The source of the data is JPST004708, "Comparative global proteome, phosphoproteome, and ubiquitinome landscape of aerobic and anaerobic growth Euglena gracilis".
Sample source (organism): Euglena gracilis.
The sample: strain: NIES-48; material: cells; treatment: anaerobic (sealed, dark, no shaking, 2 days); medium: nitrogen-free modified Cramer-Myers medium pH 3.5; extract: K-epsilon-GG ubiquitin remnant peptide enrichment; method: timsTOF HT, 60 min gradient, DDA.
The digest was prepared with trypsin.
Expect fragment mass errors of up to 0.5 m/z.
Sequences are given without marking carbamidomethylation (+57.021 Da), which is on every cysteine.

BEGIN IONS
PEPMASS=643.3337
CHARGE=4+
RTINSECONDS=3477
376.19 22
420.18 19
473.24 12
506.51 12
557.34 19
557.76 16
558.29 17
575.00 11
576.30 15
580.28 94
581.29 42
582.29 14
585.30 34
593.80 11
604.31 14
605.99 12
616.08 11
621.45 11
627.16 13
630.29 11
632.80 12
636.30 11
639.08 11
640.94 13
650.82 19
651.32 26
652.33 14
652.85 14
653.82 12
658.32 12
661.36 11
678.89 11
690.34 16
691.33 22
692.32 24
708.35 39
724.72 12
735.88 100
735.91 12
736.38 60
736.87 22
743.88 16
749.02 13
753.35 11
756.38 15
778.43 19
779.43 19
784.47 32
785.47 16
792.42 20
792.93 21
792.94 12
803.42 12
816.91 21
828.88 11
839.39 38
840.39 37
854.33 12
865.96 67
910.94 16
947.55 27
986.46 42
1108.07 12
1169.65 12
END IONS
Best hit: EVKNGRLAMLGMLGLFMQGFATGK as its M+1 isotope
Est. probability: 50%
Could also be: EVKN[Deamidated]GRLAMLGMLGLFMQGFATGK (confidence 25%)
A deamidated peptide is hard to tell from a heavier isotope of the unmodified one.
Neutral mass: 2569.306 Da (M+1 peak)
Peak labels (top candidate): y4 at 376.19; y6 +GF at 580.28; y7 +Q at 708.35; y8 +M at 839.39; y8^2+ at 420.18; y9 +F at 986.46; b11 at 1169.65; b11^2+ at 585.30; b12^2+ +M at 651.32; b14^2+ +LG at 735.88; b15^2+ +L at 792.93; b16^2+ +F at 865.96; y7-H2O at 690.34; y7-NH3 at 691.33; b7-H2O at 779.43; y6 iso1 at 581.29